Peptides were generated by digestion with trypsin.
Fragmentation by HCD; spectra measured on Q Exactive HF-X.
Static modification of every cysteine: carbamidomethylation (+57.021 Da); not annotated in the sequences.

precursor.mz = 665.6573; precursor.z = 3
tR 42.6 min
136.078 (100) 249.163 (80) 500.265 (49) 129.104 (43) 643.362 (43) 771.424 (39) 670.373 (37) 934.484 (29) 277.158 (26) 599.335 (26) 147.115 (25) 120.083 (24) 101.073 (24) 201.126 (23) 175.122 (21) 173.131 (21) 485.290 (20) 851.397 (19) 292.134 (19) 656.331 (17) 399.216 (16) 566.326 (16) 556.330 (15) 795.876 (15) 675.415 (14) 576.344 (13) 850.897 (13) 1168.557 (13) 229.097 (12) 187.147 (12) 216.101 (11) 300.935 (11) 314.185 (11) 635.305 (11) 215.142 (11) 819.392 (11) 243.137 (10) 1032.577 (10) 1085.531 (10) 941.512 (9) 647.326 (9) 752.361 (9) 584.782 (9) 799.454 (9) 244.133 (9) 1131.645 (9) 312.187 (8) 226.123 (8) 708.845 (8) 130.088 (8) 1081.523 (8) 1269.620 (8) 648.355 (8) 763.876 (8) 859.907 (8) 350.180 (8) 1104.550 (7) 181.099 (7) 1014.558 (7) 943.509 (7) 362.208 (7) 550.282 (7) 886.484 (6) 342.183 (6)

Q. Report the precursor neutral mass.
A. Result 1993.950 Da; calc: (m/z − 1.00728) × 3.

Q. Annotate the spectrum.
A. imm(Q) = 101.073; imm(F) = 120.083; imm(Y) = 136.078; internal-VT-CO = 173.131; y1 = 175.122; internal-VT = 201.126; internal-QS = 216.101; a2 = 249.163; b2 = 277.158; internal-YQ = 292.134; y3 = 399.216; y4 = 500.265; y10^2 = 584.782; y5 = 599.335; y11^2 = 635.305; y6 = 670.373; y12^2 = 708.845; y13^2 = 752.361; y14-CH4SO^2 = 763.876; y7 = 771.424; y14^2 = 795.876; y15-H2O^2 = 850.897; y15-NH3^2 = 851.397; y15^2 = 859.907; y8 = 934.484; y9 = 1081.523; y10 = 1168.557; y11 = 1269.620

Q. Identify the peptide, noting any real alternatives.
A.
#1 IYQSSFTSM(+15.99)YTAVTSHR: 99%

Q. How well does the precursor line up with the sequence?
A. The theoretical value, m/z 665.6474, yields a relative error of +14.9 ppm.